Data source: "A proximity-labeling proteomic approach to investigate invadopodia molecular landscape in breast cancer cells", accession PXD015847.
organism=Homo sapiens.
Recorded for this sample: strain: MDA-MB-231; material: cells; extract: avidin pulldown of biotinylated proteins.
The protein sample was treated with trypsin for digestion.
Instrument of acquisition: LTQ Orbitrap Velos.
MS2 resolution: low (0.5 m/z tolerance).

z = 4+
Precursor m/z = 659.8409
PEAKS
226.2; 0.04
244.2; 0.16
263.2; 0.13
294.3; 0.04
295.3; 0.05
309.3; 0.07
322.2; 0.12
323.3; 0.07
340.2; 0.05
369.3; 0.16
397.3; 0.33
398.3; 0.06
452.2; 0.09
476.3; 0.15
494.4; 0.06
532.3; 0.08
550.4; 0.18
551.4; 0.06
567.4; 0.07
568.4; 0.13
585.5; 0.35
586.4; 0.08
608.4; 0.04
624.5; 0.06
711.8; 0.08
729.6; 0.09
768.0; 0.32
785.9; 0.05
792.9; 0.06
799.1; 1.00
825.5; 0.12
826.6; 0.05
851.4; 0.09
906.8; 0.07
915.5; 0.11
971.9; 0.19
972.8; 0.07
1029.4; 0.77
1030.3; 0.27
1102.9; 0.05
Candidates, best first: no confident match